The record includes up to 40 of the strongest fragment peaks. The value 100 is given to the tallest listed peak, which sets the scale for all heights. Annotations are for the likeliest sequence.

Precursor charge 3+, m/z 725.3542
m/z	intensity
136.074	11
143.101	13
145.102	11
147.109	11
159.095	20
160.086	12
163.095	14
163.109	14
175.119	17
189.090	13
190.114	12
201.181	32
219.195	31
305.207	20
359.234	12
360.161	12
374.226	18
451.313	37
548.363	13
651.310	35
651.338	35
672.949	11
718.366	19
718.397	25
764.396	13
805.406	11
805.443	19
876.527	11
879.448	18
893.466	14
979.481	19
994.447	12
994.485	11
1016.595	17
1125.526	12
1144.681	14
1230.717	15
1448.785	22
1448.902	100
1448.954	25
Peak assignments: b(4) at 651.338, y(6) at 718.397, y(9) at 979.481, b(6) at 879.448, y(1) at 175.119, b(5) at 764.396, y(3) at 359.234, b(7) at 994.447, y(7) at 805.406
ID: [iTRAQ8plex]-SSGDIDDGGSSSSPFDIAR
Estimated confidence: confident, 99%
Next best: nothing close
Modified residues: an iTRAQ 8-plex tag on the N-terminus
Molecular formula: C82[13C]7H140N25[15N]O37
Precursor mass error: +15.2 ppm
Explained intensity: 21%
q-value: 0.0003
Precursor neutral mass: 2173.041 Da
Order taken from the database: S1-D4, G8-S10, P14-D16, I17-A18

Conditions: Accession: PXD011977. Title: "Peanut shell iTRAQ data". This one is from Arachis hypogaea. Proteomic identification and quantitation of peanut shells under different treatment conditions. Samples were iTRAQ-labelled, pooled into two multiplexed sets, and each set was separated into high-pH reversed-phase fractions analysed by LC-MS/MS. Experimental condition: run type: fraction series; material: shell; extract: high-pH reversed-phase peptide fraction; itraq channels: mixed treatment conditions. The enzyme used for digestion was trypsin. The experiment used TripleTOF 5600 as its mass spectrometer.